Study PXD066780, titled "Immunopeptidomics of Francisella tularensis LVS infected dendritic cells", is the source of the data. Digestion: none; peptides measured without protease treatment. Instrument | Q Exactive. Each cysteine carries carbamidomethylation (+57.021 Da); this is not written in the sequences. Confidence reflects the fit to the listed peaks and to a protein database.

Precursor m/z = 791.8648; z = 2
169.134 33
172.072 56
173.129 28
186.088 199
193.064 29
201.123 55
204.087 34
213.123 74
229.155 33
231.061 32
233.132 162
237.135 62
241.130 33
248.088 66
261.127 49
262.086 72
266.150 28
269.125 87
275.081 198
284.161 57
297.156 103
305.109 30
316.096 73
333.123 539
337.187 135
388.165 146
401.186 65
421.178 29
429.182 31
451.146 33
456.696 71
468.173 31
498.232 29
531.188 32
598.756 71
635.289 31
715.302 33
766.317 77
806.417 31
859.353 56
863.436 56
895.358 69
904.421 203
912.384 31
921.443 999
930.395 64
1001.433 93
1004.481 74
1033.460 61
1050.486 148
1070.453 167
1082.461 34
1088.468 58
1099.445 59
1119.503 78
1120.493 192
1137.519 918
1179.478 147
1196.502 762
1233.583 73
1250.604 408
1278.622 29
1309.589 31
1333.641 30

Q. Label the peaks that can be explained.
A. 248.088 [y2 +ND] | 305.109 [y3 +G] | 468.173 [y4 +Y] | 921.443 [y8] | 1050.486 [y9 +E] | 1137.519 [y10 +S] | 1250.604 [y11 +I] | 186.088 [b2 +AN] | 333.123 [b3 +M(ox)] | 1278.622 [b11] | 231.061 [y2-NH3] | 451.146 [y4-NH3] | 904.421 [y8-NH3] | 1033.460 [y9-NH3] | 1119.503 [y10-H2O] | 1120.493 [y10-NH3] | 1233.583 [y11-NH3] | 1333.641 [y12-CH4SO] | 269.125 [b3-CH4SO] | 316.096 [b3-NH3] | 429.182 [b4-NH3] | 172.072 [internal GN] | 173.129 [internal IS-CO] | 201.123 [internal IS] | 233.132 [internal M(ox)I-CO] | 261.127 [internal M(ox)I] | 262.086 [internal NM(ox)]

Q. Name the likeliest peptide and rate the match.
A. ANM(ox)ISEPRISYGND
Certainty: 0.99
Could also be: none in contention